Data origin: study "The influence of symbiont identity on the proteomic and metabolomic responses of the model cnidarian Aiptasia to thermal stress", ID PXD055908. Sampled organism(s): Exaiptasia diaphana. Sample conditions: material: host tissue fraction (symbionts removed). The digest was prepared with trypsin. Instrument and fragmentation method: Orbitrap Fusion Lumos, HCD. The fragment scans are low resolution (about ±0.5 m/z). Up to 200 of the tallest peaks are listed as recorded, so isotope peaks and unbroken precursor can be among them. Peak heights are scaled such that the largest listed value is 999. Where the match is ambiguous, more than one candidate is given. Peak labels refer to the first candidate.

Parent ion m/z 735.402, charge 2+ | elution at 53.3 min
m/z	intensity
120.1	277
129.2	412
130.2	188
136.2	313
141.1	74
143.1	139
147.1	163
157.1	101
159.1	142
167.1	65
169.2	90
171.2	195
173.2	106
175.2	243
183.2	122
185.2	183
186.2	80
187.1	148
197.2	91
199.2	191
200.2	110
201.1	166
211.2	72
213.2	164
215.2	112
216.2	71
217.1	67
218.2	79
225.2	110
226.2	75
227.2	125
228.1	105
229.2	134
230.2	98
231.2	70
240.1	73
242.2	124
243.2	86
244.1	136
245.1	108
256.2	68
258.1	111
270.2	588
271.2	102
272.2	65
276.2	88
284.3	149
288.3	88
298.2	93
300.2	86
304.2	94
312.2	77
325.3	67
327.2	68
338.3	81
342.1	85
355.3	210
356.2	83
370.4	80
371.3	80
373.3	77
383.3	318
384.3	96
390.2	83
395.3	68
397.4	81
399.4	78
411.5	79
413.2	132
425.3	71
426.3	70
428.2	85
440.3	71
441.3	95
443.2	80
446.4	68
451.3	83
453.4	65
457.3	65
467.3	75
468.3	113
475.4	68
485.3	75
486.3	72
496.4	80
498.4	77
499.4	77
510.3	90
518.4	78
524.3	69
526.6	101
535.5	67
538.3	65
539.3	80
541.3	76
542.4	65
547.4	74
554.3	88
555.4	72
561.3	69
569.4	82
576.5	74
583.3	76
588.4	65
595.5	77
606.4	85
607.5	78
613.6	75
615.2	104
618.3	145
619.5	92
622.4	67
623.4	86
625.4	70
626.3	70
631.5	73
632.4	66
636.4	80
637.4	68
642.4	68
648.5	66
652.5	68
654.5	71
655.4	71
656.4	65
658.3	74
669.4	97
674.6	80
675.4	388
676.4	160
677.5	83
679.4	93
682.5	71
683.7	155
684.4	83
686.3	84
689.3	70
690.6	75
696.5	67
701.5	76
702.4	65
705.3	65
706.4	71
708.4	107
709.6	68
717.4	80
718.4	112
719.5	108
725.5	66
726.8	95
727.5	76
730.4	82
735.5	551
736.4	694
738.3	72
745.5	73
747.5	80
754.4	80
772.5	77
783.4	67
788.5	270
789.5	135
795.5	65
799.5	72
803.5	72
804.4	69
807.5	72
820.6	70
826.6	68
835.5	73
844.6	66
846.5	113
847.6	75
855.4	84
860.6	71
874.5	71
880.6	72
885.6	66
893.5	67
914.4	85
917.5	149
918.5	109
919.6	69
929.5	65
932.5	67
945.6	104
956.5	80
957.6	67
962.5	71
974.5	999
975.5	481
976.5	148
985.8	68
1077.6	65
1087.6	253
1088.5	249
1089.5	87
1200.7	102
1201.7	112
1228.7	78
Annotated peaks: 175.2: y1 +R; 304.2: y2 +E; 561.3: y5 +GAE; 618.3: y6 +G; 675.4: y7 +G; 338.3: y7++; 788.5: y8 +I; 917.5: y9 +E; 974.5: y10 +G; 1087.6: y11 +I; 1200.7: y12 +L; 171.2: b2 +GI; 270.2: b3 +V; 383.3: b4 +L; 496.4: b5 +I; 682.5: b7 +GE; 795.5: b8 +I; 157.1: y1-H2O; 658.3: y7-NH3; 956.5: y10-H2O; 143.1: a2; 242.2: a3; 355.3: a4; 384.3: b4 M+1; 676.4: y7 M+1; 789.5: y8 M+1; 918.5: y9 M+1; 975.5: y10 M+1
Proposed sequence: GIVLIGEIGGGAEER, firm
PTMs: none
Formula: C63H108N18O22
Cleavages seen: 11 of 14
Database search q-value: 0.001
From protein: Succinate--CoA ligase [ADP/GDP-forming] subunit alpha, mitochondrial (A0A913X3Z6)
Location: 235-249
Neutral mass: 1468.789 Da
Residues whose order the peaks leave open: G1-I2, G11-E13